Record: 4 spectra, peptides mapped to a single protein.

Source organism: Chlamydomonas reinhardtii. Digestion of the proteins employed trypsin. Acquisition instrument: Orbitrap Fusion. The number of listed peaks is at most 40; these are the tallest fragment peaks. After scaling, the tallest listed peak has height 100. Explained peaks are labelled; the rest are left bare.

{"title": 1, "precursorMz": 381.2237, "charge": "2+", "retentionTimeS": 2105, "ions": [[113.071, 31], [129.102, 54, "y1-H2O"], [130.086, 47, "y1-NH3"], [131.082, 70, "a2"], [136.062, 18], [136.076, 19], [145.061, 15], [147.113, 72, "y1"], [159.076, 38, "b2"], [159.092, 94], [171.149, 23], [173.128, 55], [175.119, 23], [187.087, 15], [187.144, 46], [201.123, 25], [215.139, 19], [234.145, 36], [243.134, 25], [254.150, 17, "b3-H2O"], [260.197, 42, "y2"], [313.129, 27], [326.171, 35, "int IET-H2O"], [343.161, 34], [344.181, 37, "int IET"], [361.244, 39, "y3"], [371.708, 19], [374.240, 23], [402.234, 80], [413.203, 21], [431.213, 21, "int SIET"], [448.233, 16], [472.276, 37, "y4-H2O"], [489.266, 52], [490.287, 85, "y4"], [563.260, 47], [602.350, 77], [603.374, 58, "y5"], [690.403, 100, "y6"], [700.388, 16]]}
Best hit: ASIETIK
ID confidence: 99%

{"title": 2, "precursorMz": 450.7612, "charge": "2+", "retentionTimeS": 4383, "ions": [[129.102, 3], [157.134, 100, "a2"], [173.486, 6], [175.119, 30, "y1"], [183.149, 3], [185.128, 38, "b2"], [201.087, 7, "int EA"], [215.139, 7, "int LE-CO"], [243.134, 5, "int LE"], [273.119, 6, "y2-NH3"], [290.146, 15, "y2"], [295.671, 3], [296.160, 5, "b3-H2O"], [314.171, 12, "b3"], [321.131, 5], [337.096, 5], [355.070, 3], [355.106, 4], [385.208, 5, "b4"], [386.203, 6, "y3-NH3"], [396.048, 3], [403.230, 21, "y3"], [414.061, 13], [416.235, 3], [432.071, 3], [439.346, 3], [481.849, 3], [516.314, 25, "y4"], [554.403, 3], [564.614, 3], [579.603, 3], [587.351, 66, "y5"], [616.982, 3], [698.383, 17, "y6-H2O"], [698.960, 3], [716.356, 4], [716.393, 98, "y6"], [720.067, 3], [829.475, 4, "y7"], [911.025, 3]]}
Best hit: ALEALLDR
ID confidence: 99%

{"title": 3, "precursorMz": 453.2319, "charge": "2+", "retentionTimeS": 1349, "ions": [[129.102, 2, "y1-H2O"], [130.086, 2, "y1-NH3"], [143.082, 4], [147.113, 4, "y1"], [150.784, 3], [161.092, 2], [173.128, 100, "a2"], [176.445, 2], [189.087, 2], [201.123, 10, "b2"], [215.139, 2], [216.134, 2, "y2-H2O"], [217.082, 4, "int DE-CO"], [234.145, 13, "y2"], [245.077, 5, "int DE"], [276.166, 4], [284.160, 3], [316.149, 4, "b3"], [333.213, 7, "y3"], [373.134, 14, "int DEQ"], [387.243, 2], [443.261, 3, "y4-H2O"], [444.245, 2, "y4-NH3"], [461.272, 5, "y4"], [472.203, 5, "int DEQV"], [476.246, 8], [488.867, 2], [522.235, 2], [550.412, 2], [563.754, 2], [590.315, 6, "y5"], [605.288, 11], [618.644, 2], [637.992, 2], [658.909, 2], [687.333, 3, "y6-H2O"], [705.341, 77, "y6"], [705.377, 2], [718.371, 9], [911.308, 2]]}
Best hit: SIDEQVSK
ID confidence: 99%

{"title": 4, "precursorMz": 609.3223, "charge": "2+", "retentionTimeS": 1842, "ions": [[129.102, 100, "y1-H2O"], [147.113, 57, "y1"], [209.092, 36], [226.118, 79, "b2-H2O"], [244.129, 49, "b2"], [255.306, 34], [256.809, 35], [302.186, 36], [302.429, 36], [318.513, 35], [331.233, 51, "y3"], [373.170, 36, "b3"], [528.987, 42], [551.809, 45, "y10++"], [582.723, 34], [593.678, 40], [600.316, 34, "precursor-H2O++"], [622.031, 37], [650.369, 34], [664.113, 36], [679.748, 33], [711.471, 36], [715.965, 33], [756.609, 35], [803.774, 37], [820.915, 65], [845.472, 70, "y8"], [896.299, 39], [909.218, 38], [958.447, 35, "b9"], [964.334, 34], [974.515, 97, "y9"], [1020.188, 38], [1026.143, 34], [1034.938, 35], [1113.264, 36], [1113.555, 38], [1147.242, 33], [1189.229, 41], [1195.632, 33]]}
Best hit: DKETNAEVAIK
ID confidence: 99%

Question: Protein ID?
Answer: Uncharacterized protein (CHLRE_16g657350v5, A8J8I4).

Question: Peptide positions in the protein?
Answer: DKETNAEVAIK (66-76), ASIETIK (316-322), SIDEQVSK (348-355), ALEALLDR (366-373).

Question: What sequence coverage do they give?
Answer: Residue count: 34 covered of 416 total (8%).